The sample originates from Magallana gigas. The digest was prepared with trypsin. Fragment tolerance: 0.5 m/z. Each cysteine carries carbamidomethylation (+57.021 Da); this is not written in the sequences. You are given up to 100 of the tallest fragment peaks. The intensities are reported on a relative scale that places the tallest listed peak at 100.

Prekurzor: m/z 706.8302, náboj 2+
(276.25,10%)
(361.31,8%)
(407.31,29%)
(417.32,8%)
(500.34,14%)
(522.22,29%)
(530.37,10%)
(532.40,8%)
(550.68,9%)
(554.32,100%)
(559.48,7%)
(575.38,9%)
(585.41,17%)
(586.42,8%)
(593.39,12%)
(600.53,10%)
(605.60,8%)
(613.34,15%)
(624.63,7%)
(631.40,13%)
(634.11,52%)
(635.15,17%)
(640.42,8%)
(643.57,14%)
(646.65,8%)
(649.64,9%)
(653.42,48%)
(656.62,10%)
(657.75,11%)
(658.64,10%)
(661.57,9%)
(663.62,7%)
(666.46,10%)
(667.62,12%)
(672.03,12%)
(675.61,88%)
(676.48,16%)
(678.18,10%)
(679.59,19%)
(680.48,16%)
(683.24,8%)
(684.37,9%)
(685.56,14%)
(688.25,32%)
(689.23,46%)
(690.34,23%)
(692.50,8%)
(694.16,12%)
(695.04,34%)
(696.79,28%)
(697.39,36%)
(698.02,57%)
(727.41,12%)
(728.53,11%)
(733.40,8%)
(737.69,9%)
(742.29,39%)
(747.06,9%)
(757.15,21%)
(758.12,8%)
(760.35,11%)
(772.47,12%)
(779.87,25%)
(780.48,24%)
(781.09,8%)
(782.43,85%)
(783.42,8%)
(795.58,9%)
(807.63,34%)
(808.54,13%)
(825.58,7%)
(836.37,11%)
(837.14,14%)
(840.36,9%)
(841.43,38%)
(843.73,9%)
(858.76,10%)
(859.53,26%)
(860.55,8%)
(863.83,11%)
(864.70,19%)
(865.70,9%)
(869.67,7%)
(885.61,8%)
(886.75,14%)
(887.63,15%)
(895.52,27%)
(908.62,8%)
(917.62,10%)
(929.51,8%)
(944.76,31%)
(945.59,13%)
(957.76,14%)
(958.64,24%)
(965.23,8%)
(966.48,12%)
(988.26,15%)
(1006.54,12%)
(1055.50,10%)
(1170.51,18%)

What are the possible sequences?
ELDCIEVFMTR
How sure: very strong, 99%

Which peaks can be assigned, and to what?
276.25 y2 | 407.31 y3 | 500.34 b4-H2O | 554.32 y4 | 613.34 b5-H2O | 631.40 b5 | 653.42 y5 | 698.02 prec-H2O++ | 742.29 b6-H2O | 760.35 b6 | 782.43 y6 | 783.42 y6 M+1 | 841.43 b7-H2O | 859.53 b7 | 860.55 b7 M+1 | 895.52 y7 | 1006.54 b8 | 1055.50 y8 | 1170.51 y9

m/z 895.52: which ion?
m/z 895.52 represents y7, namely the last 7 residues (IEVFMTR), charge 1+.